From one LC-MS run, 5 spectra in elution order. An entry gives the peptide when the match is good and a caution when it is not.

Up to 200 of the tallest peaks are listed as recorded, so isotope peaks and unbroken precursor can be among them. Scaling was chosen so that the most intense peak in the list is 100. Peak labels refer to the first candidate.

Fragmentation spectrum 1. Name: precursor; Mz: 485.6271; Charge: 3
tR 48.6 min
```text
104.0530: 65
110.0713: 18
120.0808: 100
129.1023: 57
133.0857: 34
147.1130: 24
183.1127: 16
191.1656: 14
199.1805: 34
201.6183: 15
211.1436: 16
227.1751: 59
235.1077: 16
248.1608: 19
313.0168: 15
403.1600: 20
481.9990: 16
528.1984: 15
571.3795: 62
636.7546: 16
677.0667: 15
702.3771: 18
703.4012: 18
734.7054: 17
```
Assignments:
mz,ion
147.11,y1+ +K
248.16,y2+ +T
571.38,y5+ +PLI
227.18,b2+ +IL
129.10,y1-H2O+
199.18,a2+
104.05,imm(M)
Peptide call: ILILNADMPLITK, probability 90%
Modified residues: none

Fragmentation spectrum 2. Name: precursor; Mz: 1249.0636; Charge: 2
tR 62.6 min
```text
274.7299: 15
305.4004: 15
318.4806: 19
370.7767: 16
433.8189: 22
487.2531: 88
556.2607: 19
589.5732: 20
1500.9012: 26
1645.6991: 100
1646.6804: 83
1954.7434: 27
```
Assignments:
mz,ion
487.25,y4+
1645.70,y14+
Peptide call: ANFTGTFLPYSC(cam)GDFNAFPNEK, probability 60%

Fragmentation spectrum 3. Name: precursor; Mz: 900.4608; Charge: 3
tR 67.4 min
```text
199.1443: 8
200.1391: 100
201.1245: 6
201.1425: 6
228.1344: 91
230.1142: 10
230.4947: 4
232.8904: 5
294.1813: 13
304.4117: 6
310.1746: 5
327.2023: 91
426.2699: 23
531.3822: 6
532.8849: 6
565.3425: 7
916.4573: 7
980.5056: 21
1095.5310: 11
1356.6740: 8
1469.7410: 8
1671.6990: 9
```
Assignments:
mz,ion
294.18,y2+ +FK
980.51,y9+
1095.53,y10+ +D
1469.74,y13+ +NFL
228.13,b2+ +NI
327.20,b3+ +V
426.27,b4+ +V
310.17,b3-NH3+
200.14,a2+
199.14,internal VV
201.12,internal VT
230.11,internal TQ
201.14,a2+ isotope
Peptide call: NIVVTQAGTGAFANFLDGDKDVTAFK, probability 90%
Modified residues: none

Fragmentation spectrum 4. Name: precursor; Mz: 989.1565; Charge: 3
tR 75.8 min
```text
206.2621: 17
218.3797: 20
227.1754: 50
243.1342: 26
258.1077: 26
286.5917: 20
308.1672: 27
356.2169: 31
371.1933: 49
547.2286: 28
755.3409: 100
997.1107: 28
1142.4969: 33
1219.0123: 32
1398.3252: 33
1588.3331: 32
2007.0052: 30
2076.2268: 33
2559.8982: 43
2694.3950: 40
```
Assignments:
mz,ion
755.34,y5+
1142.50,y8+ +HSY
227.18,b2+ +II
356.22,b3+ +E
371.19,internal IEQ
Peptide call: IIEQLGDSLLLEQEIEHSYPHC(cam)WR, probability 60%

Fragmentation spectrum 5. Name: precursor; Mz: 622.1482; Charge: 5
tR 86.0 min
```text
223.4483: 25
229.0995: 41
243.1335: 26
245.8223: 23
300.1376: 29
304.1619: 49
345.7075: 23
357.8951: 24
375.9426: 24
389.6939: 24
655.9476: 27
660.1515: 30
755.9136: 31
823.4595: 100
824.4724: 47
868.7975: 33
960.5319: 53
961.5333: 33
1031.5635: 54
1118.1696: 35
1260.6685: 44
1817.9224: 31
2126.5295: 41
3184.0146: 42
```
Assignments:
mz,ion
823.46,y7+
960.53,y8+ +H
1031.56,y9+ +A
300.14,internal PMA
961.53,y8+ isotope
Peptide call: RALEEVRPILIESDLLPMAHSSILFTR, probability 60%

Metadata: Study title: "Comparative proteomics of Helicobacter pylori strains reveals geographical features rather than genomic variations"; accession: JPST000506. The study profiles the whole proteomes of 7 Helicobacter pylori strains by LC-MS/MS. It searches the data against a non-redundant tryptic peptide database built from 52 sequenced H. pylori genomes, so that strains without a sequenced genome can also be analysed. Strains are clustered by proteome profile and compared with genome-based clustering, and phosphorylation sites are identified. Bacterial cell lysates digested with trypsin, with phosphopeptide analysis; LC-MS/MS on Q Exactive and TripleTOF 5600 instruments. The sample: organism: Helicobacter pylori. Protein cleavage by trypsin.